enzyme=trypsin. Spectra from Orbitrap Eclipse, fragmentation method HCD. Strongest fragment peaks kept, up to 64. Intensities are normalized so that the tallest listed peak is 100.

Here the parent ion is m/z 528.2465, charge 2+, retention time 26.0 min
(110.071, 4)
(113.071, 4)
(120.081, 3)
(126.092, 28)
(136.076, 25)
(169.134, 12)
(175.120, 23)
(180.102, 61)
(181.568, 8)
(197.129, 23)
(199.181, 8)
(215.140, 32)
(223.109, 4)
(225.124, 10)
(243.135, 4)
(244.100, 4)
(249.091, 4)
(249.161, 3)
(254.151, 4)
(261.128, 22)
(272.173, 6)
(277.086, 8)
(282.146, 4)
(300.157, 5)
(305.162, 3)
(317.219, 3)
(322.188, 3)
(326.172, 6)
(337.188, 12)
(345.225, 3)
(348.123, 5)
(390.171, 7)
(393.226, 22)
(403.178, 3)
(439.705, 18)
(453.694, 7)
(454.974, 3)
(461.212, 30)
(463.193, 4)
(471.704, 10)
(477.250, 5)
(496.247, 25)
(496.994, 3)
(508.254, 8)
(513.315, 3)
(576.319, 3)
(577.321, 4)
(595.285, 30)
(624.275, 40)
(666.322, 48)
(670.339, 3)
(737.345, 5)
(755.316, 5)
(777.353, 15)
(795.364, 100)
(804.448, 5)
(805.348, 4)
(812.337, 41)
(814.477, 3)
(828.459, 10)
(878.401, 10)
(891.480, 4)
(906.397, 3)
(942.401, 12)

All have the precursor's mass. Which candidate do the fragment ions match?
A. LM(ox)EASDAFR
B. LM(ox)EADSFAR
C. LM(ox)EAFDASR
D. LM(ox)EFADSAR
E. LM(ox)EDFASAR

Answer A: LM(ox)EASDAFR.

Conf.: almost certain
Annotation: immonium F = 120.08, y1 = 175.12, b2-CH4SO = 197.13, M(ox)E-CO internal = 249.09, b2 = 261.13, M(ox)E internal = 277.09, y2-NH3 = 305.16, y2 = 322.19, b3-CH4SO = 326.17, M(ox)EA internal = 348.12, b3 = 390.17, y3 = 393.23, y8-CH4SO^2+ = 439.71, b4 = 461.21, y8-NH3^2+ = 463.19, y8^2+ = 471.70, precursor-CH4SO^2+ = 496.25, y4 = 508.25, y5 = 595.29, y6 = 666.32, y7-H2O = 777.35, y7 = 795.36, y8-CH4SO = 878.40, y8 = 942.40